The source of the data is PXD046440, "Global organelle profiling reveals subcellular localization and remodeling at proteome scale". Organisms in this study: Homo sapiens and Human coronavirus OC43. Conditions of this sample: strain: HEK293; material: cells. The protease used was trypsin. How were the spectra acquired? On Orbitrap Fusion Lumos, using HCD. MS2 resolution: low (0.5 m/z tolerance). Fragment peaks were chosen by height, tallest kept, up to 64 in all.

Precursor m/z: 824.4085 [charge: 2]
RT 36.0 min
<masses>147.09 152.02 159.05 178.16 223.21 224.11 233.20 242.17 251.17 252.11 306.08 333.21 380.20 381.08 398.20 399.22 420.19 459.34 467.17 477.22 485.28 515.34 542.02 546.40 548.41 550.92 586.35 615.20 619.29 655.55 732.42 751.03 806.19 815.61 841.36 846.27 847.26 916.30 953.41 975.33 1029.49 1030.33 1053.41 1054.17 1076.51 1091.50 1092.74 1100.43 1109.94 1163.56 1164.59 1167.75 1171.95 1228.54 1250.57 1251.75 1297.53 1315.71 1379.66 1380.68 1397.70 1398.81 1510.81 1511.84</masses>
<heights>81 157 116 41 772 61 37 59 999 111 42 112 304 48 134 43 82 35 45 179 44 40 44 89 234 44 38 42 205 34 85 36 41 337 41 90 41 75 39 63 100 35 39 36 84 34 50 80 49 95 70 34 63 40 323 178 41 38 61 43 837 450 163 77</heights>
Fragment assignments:
251.17,b2
1397.70,y13
223.21,a2
1398.81,y13 13C
815.61,parent-H2O++
1250.57,y12
380.20,b3-H2O
548.41,y5
619.29,y6
477.22,y4
1251.75,y12 13C
1510.81,y14
398.20,b3
159.05,W immonium
333.21,y2
1029.49,b9
1163.56,y11
846.27,y8
732.42,y7
1076.51,y10
420.19,y3
147.09,y1
1100.43,b10
1511.84,y14 13C
916.30,b8
1164.59,y11 13C
975.33,y9
1379.66,y13-H2O
381.08,b3-H2O 13C
467.17,b4-H2O
485.28,b4
399.22,b3 13C
847.26,y8 13C
1297.53,b13-H2O
1228.54,b12
1315.71,b13
233.20,b2-H2O
1030.33,b9 13C
Leading candidate: HLFSSTENLAAGSWK (confidence 0.99)
Molecular formula: C74H110N20O23
Theoretical neutral mass: 1646.8053 Da
Precursor error: -1.7 ppm
Source protein: Rab11 family-interacting protein 1 (RAB11FIP1, Q6WKZ4)
Residues: 353-367
Neutral mass: 1646.802 Da
Residues the ladder does not order: none